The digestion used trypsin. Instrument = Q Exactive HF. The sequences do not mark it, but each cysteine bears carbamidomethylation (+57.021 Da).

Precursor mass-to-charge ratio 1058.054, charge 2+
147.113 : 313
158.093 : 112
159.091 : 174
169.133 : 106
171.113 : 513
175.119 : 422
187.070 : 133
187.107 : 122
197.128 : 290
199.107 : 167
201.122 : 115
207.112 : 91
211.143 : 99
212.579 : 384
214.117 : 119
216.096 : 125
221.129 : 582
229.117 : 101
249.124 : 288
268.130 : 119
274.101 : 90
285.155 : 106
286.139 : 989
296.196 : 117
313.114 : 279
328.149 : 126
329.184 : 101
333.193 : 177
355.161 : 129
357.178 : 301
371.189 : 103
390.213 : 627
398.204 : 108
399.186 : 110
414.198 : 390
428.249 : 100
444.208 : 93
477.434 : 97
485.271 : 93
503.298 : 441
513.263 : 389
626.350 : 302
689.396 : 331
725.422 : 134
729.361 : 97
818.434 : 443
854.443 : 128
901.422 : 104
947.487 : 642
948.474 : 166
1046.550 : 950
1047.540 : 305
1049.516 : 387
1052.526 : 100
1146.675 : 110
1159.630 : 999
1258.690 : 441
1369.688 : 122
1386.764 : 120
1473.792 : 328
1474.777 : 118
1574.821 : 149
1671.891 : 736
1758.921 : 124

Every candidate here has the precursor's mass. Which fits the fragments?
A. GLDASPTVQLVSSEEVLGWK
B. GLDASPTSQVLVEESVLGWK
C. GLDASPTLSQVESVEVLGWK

Candidate B: GLDASPTSQVLVEESVLGWK. Count the b and y ions that match: 13 for A, 19 for B and 13 for C.

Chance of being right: 0.99
What each peak is: y1 (147.11), y2 (333.19), y3 (390.21), y4 (503.30), y6 (689.40), y7 (818.43), y8 (947.49), y9 (1046.55), y10 (1159.63), y11 (1258.69), y12 (1386.76), y13 (1473.79), y14 (1574.82), y15 (1671.89), y16 (1758.92), b2 (171.11), b3 (286.14), b4 (357.18), b5 (444.21), b3-H2O (268.13), b11-NH3 (1052.53), a4 (329.18), internal DA (187.07), internal SV (187.11), internal PT (199.11), internal LD-CO (201.12), internal SQ (216.10), internal LD (229.12), internal DAS (274.10), internal PTSQ (414.20), internal SQVL (428.25), internal PTSQV (513.26), internal PTSQVL (626.35), imm W (159.09)